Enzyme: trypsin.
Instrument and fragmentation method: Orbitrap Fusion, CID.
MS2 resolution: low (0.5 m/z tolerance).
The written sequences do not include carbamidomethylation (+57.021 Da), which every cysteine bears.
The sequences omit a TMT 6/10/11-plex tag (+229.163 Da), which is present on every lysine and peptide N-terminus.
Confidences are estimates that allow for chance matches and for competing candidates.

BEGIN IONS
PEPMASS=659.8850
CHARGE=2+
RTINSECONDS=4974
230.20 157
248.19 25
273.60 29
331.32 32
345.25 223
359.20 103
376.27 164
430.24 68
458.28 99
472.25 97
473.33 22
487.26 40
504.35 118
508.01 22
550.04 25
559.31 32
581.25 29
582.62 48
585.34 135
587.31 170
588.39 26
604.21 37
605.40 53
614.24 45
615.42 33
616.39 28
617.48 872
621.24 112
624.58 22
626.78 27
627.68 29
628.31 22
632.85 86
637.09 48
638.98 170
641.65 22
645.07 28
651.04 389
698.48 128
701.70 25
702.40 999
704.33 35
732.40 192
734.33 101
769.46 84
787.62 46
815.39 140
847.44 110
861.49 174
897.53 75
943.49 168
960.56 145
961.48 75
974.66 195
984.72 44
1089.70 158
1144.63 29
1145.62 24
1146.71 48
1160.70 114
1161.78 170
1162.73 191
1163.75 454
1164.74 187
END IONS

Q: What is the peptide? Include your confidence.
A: DIEDLQK (high)

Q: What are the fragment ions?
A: 376.27 y1, 504.35 y2, 617.48 y3, 732.40 y4, 861.49 y5, 974.66 y6, 345.25 b1, 458.28 b2, 587.31 b3, 702.40 b4, 815.39 b5, 943.49 b6, 359.20 y1-NH3, 487.26 y2-NH3, 430.24 a2, 559.31 a3, 651.04 parent-H2O^2+, 588.39 b3 M+1